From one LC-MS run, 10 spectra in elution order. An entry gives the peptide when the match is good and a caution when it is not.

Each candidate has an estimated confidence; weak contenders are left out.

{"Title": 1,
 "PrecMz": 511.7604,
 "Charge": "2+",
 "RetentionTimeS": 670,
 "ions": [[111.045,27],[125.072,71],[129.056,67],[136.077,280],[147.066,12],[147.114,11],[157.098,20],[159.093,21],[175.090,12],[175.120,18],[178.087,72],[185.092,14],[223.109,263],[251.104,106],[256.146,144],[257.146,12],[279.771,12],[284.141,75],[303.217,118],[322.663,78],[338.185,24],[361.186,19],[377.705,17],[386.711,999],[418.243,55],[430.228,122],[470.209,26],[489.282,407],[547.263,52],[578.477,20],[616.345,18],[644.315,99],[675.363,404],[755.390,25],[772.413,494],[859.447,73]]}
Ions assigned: 147.114 -> y1, 303.217 -> y2, 418.243 -> y3, 489.282 -> y4, 675.363 -> y5, 338.185 -> y5(2+), 772.413 -> y6, 386.711 -> y6(2+), 859.447 -> y7, 430.228 -> y7(2+), 251.104 -> b2, 755.390 -> y6-17, 377.705 -> y6-18(2+), 223.109 -> a2, 157.098 -> int(SP-28), 185.092 -> int(SP), 256.146 -> int(PW-28), 284.141 -> int(PW), 470.209 -> int(PWAD), 136.077 -> Imm-Y, 159.093 -> Imm-W
Possible sequences:
#1 YSPWADRK, 99%
PTMs: none; Chemical formula: C47H67N13O13; Monoisotopic mass: 1021.4981 Da; Mass error: +7.9 ppm; Explained intensity: 86%; Residues whose order the peaks leave open: none

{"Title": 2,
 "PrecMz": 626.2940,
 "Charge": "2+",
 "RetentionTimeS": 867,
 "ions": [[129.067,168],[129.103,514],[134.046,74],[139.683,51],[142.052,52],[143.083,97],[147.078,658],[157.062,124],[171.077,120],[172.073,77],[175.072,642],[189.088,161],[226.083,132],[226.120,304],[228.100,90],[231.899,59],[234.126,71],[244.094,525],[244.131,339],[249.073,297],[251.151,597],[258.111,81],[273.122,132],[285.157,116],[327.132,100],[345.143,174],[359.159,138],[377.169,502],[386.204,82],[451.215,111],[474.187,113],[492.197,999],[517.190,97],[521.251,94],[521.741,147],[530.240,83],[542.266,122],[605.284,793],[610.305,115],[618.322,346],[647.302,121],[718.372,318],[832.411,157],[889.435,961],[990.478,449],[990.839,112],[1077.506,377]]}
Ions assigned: 134.046 -> y1, 249.073 -> y2, 377.169 -> y3, 492.197 -> y4, 605.284 -> y5, 718.372 -> y6, 832.411 -> y7, 889.435 -> y8, 990.478 -> y9, 1077.506 -> y10, 175.072 -> b2, 647.302 -> b7, 359.159 -> y3-18, 474.187 -> y4-18, 157.062 -> b2-18, 244.094 -> b3-18, 345.143 -> b4-18, 517.190 -> b6-17, 147.078 -> a2, 171.077 -> int(ST-18), 172.073 -> int(GN), 189.088 -> int(ST), 244.131 -> int(DK), 273.122 -> int(TGN), 285.157 -> int(GNL), 386.204 -> int(TGNL)
Possible sequences:
#1 SSSTGNLLDKDD, 99%
PTMs: none; Chemical formula: C49H82N14O24; Monoisotopic mass: 1250.5626 Da; Mass error: +8.6 ppm; Explained intensity: 71%; Residues whose order the peaks leave open: none

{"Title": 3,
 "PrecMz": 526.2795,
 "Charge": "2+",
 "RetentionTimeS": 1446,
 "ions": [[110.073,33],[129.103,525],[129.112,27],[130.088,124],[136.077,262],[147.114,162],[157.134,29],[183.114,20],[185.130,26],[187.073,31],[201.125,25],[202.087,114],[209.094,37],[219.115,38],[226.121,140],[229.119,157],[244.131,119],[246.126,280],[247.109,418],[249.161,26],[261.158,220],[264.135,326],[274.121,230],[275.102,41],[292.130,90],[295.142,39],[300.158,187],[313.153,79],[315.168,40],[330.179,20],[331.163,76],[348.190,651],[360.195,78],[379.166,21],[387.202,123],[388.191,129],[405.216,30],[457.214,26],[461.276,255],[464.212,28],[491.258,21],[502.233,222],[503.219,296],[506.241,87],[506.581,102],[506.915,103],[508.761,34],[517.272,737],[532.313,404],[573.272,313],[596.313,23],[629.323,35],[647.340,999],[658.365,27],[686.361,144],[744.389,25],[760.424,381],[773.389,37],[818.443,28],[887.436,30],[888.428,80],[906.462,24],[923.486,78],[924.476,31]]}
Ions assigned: 147.114 -> y1, 261.158 -> y2, 348.190 -> y3, 461.276 -> y4, 532.313 -> y5, 647.340 -> y6, 760.424 -> y7, 923.486 -> y8, 292.130 -> b2, 405.216 -> b3, 129.103 -> y1-18, 130.088 -> y1-17, 244.131 -> y2-17, 330.179 -> y3-18, 331.163 -> y3-17, 629.323 -> y6-18, 315.168 -> y6-18(2+), 906.462 -> y8-17, 274.121 -> b2-18, 275.102 -> b2-17, 387.202 -> b3-18, 388.191 -> b3-17, 502.233 -> b4-18, 503.219 -> b4-17, 573.272 -> b5-18, 686.361 -> b6-18, 773.389 -> b7-18, 887.436 -> b8-18, 264.135 -> a2, 517.272 -> precursor-18(2+), 157.134 -> int(AI-28), 183.114 -> int(IS-18), 185.130 -> int(AI), 187.073 -> int(DA), 201.125 -> int(IS), 229.119 -> int(ID), 300.158 -> int(IDA), 136.077 -> Imm-Y
Possible sequences:
#1 QYIDAISNK, 99%
PTMs: none; Chemical formula: C46H74N12O16; Monoisotopic mass: 1050.5346 Da; Mass error: +9.4 ppm; Explained intensity: 80%; Residues whose order the peaks leave open: none

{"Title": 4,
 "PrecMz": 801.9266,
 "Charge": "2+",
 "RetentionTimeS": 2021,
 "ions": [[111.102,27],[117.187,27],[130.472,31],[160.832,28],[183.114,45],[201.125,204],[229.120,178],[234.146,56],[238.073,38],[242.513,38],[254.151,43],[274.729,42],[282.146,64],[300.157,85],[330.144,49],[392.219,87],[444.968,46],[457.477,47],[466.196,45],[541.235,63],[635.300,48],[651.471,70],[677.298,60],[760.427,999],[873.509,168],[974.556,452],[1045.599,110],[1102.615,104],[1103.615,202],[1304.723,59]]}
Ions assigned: 234.146 -> y2, 392.219 -> y4, 760.427 -> y8, 873.509 -> y9, 974.556 -> y10, 1045.599 -> y11, 1102.615 -> y12, 229.120 -> b2, 300.157 -> b3, 282.146 -> b3-18, 541.235 -> b6-17, 201.125 -> a2, 330.144 -> int(ASNG)
Possible sequences:
#1 Q(+0.98)VASNGATLPSALSASK, 98%
PTMs: deamidation on Q1; Chemical formula: C67H115N19O26; Monoisotopic mass: 1601.8261 Da; Mass error: +7.8 ppm; Explained intensity: 75%; Residues whose order the peaks leave open: Q1-V2, S4-N5, P10-L13, S14-A15, S16-K17

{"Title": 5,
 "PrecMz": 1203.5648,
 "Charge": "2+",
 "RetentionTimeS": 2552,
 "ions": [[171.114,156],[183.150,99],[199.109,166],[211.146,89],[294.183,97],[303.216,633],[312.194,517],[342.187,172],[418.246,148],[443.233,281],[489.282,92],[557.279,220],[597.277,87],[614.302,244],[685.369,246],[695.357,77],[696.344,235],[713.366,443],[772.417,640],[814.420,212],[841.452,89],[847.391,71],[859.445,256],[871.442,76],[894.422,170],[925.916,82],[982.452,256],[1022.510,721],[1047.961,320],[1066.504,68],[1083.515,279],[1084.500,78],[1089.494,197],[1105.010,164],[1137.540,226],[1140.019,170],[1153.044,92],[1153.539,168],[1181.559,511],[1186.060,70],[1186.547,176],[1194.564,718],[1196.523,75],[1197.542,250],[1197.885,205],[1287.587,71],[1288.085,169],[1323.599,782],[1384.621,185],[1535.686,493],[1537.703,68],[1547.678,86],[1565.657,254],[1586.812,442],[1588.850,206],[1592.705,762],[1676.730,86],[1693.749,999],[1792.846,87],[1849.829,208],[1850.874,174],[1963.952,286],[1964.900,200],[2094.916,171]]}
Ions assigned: 303.216 -> y2, 418.246 -> y3, 489.282 -> y4, 772.417 -> y6, 859.445 -> y7, 1022.510 -> y8, 1137.540 -> y9, 1323.599 -> y11, 1535.686 -> y13, 1592.705 -> y14, 1693.749 -> y15, 847.391 -> y15(2+), 1792.846 -> y16, 1849.829 -> y17, 982.452 -> y18(2+), 2094.916 -> y19, 1047.961 -> y19(2+), 1153.044 -> y21(2+), 199.109 -> b2, 312.194 -> b3, 443.233 -> b4, 557.279 -> b5, 614.302 -> b6, 713.366 -> b7, 814.420 -> b8, 871.442 -> b9, 1083.515 -> b11, 1384.621 -> b14, 1547.678 -> b15, 841.452 -> y7-18, 1676.730 -> y15-17, 294.183 -> b3-18, 597.277 -> b6-17, 695.357 -> b7-18, 696.344 -> b7-17, 1066.504 -> b11-17, 171.114 -> a2, 1194.564 -> precursor-18(2+), 183.150 -> int(PI-28), 211.146 -> int(PI), 342.187 -> int(PIM), 1153.539 -> y21(2+) M+1
Possible sequences:
#1 TPIMNGVTGPDGEDYSPWADRK, 99%
PTMs: none; Chemical formula: C104H156N28O36S; Monoisotopic mass: 2405.0958 Da; Mass error: +8.0 ppm; Explained intensity: 73%; Residues whose order the peaks leave open: P10-D11, G12-E13, P17-W18, R21-K22

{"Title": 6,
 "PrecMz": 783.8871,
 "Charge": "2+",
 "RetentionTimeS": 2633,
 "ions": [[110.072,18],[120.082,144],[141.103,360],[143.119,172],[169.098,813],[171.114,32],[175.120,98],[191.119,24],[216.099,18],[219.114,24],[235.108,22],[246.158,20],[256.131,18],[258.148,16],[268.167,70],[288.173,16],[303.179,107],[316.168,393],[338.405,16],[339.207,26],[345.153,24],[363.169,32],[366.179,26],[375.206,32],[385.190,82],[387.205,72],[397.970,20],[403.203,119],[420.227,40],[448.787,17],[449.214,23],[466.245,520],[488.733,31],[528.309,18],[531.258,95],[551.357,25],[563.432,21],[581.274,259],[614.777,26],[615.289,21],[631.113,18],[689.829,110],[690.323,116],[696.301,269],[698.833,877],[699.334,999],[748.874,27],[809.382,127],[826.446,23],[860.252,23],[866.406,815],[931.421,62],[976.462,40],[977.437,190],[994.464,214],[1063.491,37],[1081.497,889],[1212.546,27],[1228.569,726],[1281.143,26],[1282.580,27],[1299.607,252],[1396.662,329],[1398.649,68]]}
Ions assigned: 175.120 -> y1, 246.158 -> y2, 303.179 -> y3, 466.245 -> y4, 581.274 -> y5, 696.301 -> y6, 809.382 -> y7, 866.406 -> y8, 994.464 -> y9, 1081.497 -> y10, 1228.569 -> y11, 1299.607 -> y12, 1396.662 -> y13, 698.833 -> y13(2+), 171.114 -> b2, 268.167 -> b3, 339.207 -> b4, 449.214 -> y4-17, 976.462 -> y9-18, 977.437 -> y9-17, 488.733 -> y9-18(2+), 1063.491 -> y10-18, 1282.580 -> y12-17, 689.829 -> y13-18(2+), 690.323 -> y13-17(2+), 143.119 -> a2, 141.103 -> int(PA-28), 169.098 -> int(PA), 191.119 -> int(AF-28), 216.099 -> int(SQ), 219.114 -> int(AF), 235.108 -> int(FS), 316.168 -> int(PAF), 363.169 -> int(FSQ), 403.203 -> int(PAFS), 531.258 -> int(PAFSQ), 120.082 -> Imm-F, 699.334 -> y13(2+) M+1
Possible sequences:
#1 AVPAFSQGLDDYGAR, 99%
PTMs: none; Chemical formula: C69H103N19O23; Monoisotopic mass: 1565.7474 Da; Mass error: +7.8 ppm; Explained intensity: 92%; Residues whose order the peaks leave open: A1-V2

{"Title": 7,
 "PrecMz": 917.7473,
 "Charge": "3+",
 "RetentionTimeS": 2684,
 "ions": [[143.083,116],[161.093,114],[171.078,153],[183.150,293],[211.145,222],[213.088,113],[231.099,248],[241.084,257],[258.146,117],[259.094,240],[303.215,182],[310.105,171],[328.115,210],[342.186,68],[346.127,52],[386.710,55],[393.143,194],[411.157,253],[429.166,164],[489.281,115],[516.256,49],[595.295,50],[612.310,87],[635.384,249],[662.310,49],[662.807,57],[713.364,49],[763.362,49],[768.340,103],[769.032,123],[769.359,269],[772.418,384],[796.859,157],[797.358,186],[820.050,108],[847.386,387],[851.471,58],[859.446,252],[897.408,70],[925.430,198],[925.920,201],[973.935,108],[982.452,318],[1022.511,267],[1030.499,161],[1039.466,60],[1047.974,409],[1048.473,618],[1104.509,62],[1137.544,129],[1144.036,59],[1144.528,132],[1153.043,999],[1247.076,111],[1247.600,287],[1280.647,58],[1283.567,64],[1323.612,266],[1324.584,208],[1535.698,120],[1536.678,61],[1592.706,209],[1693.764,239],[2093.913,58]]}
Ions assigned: 303.215 -> y2, 489.281 -> y4, 772.418 -> y6, 386.710 -> y6(2+), 859.446 -> y7, 1022.511 -> y8, 1137.544 -> y9, 1323.612 -> y11, 662.310 -> y11(2+), 1535.698 -> y13, 768.340 -> y13(2+), 1592.706 -> y14, 796.859 -> y14(2+), 1693.764 -> y15, 847.386 -> y15(2+), 925.430 -> y17(2+), 982.452 -> y18(2+), 1047.974 -> y19(2+), 1104.509 -> y20(2+), 1153.043 -> y21(2+), 1247.076 -> y23(2+), 259.094 -> b2, 346.127 -> b3, 973.935 -> y18-17(2+), 1039.466 -> y19-17(2+), 1144.036 -> y21-18(2+), 1144.528 -> y21-17(2+), 241.084 -> b2-18, 328.115 -> b3-18, 429.166 -> b4-18, 231.099 -> a2, 183.150 -> int(PI-28), 211.145 -> int(PI), 213.088 -> int(PD), 258.146 -> int(GVT), 342.186 -> int(PIM), 662.807 -> y11(2+) M+1, 797.358 -> y14(2+) M+1, 1048.473 -> y19(2+) M+1
Possible sequences:
#1 Q(+0.98)ESTPIMNGVTGPDGEDYSPWADRK, 90%
PTMs: deamidation on Q1; Chemical formula: C117H175N31O44S; Monoisotopic mass: 2750.2130 Da; Mass error: +2.6 ppm; Explained intensity: 72%; Residues whose order the peaks leave open: Q1-E2, G9-V10, P13-D14, G15-E16, P20-W21, A22-D23, R24-K25

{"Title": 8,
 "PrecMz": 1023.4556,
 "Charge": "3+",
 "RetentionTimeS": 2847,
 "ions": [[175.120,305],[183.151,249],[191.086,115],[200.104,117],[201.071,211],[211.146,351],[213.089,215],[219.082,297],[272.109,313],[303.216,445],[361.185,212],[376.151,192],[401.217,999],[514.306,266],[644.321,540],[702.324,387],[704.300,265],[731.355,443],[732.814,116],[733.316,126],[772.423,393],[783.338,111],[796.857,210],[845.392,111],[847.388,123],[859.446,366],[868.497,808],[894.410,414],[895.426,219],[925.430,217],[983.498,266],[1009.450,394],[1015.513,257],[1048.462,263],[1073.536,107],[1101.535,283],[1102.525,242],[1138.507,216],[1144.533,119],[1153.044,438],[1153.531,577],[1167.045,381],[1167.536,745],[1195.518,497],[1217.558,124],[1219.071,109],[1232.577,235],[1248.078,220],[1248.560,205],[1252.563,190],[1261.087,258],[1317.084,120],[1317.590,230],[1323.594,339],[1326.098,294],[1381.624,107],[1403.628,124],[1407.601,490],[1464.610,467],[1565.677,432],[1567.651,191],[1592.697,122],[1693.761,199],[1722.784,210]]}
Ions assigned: 175.120 -> y1, 361.185 -> y3, 644.321 -> y5, 731.355 -> y6, 894.410 -> y7, 1009.450 -> y8, 1138.507 -> y9, 1195.518 -> y10, 1407.601 -> y12, 704.300 -> y12(2+), 1464.610 -> y13, 732.814 -> y13(2+), 1565.677 -> y14, 783.338 -> y14(2+), 1101.535 -> b10, 1232.577 -> b11, 1252.563 -> b24-18(2+), 1381.624 -> b26-17(2+), 733.316 -> y13(2+) M+1
Possible sequences:
#1 RMSAQESTPIMN(+0.98)GVTGPDGEDYSPWADR, 80%
#2 RMSAQESTPIMNGVTGPDGEDYSPWADR with an M+1 precursor, 5%
Deamidation and a 13C precursor both add about 1 Da.

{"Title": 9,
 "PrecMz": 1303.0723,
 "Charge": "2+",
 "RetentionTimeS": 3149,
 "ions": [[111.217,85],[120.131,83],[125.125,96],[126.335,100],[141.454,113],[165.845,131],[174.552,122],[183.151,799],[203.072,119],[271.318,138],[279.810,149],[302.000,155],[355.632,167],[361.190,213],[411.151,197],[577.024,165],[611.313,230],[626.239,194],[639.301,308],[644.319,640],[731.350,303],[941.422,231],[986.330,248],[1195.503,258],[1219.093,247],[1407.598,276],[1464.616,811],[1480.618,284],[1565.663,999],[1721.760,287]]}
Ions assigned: 361.190 -> y3, 644.319 -> y5, 731.350 -> y6, 1195.503 -> y10, 1407.598 -> y12, 1464.616 -> y13, 1565.663 -> y14, 1721.760 -> y16, 639.301 -> b6, 941.422 -> b9, 411.151 -> b4-18, 611.313 -> a6
Possible sequences:
#1 (-17.03)-QESTPIMNGVTGPDGEDYSPWADR, 90%
PTMs: cyclisation to pyroglutamate on the N-terminus; Chemical formula: C111H161N29O42S; Monoisotopic mass: 2604.1075 Da; Mass error: +8.7 ppm; Explained intensity: 58%; Residues whose order the peaks leave open: Q1-I6, M7-N8, P13-D14, G15-Y18, P20-W21, A22-R24

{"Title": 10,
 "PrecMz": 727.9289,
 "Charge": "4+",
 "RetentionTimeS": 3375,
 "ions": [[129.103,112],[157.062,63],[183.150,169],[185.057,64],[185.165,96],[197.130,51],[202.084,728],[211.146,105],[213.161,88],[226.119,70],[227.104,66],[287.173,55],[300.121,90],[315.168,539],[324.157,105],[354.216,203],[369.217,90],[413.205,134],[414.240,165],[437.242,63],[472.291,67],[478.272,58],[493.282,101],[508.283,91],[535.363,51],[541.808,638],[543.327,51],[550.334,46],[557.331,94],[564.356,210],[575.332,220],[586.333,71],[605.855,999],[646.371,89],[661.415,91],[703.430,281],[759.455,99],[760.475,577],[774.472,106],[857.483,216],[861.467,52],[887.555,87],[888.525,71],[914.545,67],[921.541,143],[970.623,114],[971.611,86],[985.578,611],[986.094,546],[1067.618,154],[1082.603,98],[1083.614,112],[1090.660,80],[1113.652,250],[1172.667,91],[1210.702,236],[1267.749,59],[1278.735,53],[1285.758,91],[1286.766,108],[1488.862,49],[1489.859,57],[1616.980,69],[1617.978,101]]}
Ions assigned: no ion series assigned
Possible sequences: unidentified

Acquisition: The sample comes from Homo sapiens. Peptide fragmentation: HCD.